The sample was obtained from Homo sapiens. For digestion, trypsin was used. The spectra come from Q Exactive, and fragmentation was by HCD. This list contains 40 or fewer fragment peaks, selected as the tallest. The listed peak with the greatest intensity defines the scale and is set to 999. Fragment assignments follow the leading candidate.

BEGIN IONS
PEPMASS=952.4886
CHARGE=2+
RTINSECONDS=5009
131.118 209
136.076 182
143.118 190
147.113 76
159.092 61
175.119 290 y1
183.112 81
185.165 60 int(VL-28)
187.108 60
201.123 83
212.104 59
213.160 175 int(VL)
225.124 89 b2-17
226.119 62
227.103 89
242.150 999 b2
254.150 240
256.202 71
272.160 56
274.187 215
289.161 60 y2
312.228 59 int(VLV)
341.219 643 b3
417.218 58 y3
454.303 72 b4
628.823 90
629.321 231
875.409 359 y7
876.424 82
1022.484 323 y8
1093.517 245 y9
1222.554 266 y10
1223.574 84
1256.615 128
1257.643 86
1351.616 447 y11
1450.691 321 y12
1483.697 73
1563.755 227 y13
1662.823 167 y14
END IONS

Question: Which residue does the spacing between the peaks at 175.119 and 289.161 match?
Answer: A difference of 114.042 is observed; it matches asparagine (N), residue mass 114.043.

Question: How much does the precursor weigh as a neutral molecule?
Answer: In daltons, 1902.963, from (m/z − 1.00728) × 2.

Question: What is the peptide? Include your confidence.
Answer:
1. LQVLVEEAFGC[+57.0215]QLQNR	confident

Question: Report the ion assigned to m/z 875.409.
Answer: The signal at m/z 875.409 corresponds to y7, namely the last 7 residues (GCQLQNR), charge 1+.

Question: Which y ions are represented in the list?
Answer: y1, y2, y3, y7, y8, y9, y10, y11, y12, y13 and y14.

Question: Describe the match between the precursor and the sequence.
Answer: The computed m/z is 952.4884; the error is therefore +0.2 ppm.

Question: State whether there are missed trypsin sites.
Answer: None were missed.